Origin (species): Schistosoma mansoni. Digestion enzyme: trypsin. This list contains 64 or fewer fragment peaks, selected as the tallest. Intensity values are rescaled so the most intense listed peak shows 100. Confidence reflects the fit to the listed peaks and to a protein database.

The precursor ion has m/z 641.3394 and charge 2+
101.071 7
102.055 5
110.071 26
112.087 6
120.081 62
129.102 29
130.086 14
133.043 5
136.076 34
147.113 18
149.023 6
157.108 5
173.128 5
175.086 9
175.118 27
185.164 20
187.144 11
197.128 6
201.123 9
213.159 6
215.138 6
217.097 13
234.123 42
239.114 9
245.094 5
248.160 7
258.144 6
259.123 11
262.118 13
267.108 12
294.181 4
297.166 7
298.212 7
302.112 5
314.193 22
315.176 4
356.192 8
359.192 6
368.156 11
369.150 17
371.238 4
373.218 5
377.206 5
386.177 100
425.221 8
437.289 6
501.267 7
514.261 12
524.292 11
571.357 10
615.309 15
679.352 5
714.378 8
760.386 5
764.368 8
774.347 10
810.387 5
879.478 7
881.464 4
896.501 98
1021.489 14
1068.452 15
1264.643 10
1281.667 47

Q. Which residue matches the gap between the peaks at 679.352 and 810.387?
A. The separation is 131.035, consistent with methionine (M) at residue mass 131.040.

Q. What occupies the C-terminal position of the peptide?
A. Arginine [R].

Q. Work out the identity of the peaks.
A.
175.118,y1
373.218,y3
896.501,y8
386.177,b3
679.352,b6
810.387,b7
157.108,y1-H2O
356.192,y3-NH3
879.478,y8-NH3
369.150,b3-NH3
1281.667,precursor
294.181,int PPV
425.221,int PPVM
524.292,int PPVMV
112.087,imm(R-NH3)

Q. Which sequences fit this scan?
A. RNDPPVMVPTR (confidence 99%)
Apparently also in the isolation window: NFGSYVTHETK/2 at m/z 641.81, with y1 147.113, y2 248.160, b2 262.118, y4 514.261, y5 615.309, y6 714.378, y9 1021.489